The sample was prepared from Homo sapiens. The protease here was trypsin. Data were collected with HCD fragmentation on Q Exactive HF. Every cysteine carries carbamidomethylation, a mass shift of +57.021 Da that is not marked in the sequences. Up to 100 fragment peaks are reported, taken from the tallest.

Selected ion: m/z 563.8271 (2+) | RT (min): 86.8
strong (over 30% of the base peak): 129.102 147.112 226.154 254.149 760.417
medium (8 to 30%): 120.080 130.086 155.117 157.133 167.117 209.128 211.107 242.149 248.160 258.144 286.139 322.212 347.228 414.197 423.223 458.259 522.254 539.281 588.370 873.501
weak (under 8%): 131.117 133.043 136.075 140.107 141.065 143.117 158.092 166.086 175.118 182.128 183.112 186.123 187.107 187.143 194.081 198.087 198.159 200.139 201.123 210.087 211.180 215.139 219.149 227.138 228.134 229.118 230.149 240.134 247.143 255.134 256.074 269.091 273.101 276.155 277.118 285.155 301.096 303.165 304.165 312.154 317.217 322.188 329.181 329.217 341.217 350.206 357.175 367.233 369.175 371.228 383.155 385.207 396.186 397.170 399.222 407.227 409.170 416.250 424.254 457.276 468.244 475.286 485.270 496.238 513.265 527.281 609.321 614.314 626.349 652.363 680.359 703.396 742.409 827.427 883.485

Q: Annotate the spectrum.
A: 129.102 [y1-H2O+], 130.086 [y1-NH3+], 140.107 [b1+], 147.112 [y1+], 183.112 [internal-VT-H2O], 200.139 [internal-NI-CO], 201.123 [internal-VT], 226.154 [a2+], 228.134 [internal-NI], 229.118 [internal-DL], 230.149 [y2-H2O+], 242.149 [internal-LQ], 248.160 [y2+], 254.149 [b2+], 285.155 [internal-NIG], 286.139 [internal-IGD], 329.181 [internal-QVT], 329.217 [y3-H2O+], 341.217 [internal-LQV], 347.228 [y3+], 350.206 [b3-NH3+], 357.175 [internal-DLQ], 367.233 [b3+], 399.222 [internal-IGDL], 407.227 [b4-NH3+], 414.197 [internal-GDLQ], 424.254 [b4+], 457.276 [y4-H2O+], 458.259 [y4-NH3+], 475.286 [y4+], 485.270 [y9-H2O++], 522.254 [b5-NH3+], 539.281 [b5+], 588.370 [y5+], 652.363 [b6+], 703.396 [y6+], 742.409 [y7-H2O+], 760.417 [y7+], 873.501 [y8+]

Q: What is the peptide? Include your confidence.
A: [Delta:H(2)C(2)]-LNIGDLQVTK
Assignment confidence: probable, 90%

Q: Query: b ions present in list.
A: b1, b2, b3, b4, b5 and b6.

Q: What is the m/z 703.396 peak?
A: m/z 703.396: y6+, the last 6 residues (DLQVTK), charge 1+.

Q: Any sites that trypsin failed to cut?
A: No, none.